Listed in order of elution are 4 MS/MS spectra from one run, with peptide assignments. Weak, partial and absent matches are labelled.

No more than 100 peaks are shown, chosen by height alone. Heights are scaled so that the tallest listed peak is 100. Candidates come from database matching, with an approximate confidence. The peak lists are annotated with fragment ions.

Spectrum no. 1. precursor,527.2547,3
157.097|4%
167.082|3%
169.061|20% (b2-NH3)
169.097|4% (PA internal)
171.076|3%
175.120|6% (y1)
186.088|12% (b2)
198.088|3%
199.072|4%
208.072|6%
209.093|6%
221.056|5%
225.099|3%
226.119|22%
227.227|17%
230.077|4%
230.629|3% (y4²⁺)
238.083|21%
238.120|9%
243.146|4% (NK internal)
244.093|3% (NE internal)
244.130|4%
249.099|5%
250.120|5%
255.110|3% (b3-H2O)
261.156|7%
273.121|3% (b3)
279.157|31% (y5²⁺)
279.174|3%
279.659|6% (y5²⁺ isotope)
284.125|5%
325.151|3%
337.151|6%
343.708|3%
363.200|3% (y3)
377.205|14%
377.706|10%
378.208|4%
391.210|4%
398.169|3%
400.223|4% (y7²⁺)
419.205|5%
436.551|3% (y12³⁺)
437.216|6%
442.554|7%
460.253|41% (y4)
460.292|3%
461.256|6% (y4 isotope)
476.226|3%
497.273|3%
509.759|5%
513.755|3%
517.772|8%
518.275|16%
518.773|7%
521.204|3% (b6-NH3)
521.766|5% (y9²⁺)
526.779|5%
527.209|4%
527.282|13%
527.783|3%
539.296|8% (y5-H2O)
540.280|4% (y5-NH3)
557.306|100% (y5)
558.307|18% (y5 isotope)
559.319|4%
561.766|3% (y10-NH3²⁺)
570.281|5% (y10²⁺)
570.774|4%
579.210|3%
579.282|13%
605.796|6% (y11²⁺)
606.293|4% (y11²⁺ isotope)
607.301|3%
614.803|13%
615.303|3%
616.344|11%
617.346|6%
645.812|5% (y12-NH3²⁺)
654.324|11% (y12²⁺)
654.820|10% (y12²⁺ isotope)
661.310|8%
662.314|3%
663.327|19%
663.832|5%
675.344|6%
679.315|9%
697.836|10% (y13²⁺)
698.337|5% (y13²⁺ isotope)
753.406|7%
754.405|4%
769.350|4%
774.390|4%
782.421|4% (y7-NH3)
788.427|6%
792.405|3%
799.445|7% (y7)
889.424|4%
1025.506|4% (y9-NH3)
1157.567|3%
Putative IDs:
1. GQSPAN(-nh3)NENKPPTSR, moderate

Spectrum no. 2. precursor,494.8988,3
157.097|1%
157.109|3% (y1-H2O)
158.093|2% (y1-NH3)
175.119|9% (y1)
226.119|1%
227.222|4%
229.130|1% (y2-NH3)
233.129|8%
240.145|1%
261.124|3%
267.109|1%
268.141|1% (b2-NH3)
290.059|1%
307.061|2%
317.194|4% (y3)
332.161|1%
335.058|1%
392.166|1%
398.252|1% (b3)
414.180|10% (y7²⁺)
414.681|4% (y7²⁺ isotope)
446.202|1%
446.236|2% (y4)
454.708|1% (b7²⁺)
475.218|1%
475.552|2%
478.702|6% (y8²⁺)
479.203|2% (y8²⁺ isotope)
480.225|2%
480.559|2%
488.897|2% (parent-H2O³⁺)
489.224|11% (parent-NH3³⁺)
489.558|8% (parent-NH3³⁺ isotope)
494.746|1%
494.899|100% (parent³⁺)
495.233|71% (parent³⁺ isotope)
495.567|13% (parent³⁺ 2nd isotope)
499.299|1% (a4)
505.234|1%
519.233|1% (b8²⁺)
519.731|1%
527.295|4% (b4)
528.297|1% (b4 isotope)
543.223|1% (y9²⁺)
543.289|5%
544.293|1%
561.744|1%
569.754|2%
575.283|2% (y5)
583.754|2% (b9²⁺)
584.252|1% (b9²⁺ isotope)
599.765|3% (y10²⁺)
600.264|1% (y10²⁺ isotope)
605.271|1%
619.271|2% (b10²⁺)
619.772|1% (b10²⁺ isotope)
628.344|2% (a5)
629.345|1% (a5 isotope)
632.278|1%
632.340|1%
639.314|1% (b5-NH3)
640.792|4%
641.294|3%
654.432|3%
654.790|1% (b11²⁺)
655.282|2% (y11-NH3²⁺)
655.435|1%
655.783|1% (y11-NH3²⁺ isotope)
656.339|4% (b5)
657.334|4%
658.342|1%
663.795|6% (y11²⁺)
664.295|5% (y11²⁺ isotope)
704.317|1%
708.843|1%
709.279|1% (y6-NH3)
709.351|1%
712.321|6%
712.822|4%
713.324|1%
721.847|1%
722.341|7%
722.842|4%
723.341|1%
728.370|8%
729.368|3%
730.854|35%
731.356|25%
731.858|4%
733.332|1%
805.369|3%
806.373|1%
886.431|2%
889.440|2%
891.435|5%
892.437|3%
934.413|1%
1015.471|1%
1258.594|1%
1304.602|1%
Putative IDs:
1. RQLEETEEEAAR and a sodium ion in place of a proton (+21.982 Da), position not fixed by the fragments, high
From protein: Myosin-9a isoform X1 (myh9a, A0A8M2BD16) | Protein positions: 1881-1892

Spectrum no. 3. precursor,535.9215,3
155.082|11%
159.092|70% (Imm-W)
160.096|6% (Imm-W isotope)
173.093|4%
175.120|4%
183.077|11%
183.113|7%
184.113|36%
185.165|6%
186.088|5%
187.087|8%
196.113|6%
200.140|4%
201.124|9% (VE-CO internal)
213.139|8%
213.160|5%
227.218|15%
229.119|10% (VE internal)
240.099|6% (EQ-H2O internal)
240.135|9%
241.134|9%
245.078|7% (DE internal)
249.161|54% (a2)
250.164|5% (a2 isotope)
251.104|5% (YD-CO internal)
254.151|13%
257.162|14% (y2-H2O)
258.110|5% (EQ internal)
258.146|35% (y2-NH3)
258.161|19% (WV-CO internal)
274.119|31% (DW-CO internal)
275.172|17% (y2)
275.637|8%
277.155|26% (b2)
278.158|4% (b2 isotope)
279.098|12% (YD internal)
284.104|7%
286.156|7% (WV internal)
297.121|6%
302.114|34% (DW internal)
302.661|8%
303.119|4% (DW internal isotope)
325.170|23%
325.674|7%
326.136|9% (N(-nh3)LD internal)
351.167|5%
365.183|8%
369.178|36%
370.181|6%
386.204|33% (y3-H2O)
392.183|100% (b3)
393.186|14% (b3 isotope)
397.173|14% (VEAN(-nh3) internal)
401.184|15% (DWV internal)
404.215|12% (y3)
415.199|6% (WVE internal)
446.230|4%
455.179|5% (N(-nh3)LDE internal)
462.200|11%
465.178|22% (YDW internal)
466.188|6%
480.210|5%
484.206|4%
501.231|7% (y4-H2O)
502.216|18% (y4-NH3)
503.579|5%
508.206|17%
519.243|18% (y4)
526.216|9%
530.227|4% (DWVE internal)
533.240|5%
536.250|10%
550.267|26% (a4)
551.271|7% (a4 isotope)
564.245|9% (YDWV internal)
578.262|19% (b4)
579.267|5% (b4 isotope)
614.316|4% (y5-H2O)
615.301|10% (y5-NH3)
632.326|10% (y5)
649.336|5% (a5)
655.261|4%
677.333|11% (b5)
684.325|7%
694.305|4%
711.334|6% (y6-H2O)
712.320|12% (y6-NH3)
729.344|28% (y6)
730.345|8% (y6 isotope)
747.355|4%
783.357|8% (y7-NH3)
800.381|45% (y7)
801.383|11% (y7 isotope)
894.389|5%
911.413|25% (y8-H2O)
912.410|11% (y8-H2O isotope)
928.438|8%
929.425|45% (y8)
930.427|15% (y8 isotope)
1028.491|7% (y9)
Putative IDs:
1. IYDWVEAN(-nh3)LDEQK, moderate

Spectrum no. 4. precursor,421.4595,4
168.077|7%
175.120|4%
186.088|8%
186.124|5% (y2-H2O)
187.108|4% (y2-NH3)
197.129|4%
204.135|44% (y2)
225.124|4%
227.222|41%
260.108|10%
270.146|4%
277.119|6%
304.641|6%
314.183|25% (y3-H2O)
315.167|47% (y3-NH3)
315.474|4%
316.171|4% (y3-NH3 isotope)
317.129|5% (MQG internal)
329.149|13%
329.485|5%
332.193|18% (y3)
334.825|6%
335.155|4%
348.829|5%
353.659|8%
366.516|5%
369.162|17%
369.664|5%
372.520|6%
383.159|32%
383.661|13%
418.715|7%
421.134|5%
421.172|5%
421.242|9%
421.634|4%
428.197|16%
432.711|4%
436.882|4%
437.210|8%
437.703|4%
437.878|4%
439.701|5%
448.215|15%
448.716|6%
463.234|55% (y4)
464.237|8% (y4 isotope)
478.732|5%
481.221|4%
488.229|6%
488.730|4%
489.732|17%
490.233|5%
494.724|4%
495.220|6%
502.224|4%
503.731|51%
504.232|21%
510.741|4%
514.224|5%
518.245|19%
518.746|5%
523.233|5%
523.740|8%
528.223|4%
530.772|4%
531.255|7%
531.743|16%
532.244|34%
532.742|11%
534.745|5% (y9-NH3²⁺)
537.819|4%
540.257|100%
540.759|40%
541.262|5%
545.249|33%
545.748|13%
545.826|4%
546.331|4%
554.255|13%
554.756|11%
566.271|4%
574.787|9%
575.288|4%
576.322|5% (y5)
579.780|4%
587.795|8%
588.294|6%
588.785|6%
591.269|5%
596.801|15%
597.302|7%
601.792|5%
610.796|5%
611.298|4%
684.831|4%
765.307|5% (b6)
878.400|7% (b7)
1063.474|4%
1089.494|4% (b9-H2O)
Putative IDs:
1. NELQIELQTLMQGK with a calcium ion in place of two protons (+37.947 Da); the site is not settled, high
From protein: Myosin-9 isoform X1 (myh9b, A0AC58J082) | Protein positions: 1230-1243

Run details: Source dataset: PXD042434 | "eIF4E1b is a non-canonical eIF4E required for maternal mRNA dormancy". Species of origin: Danio rerio. The digest was prepared with trypsin. MS/MS fragmentation: HCD.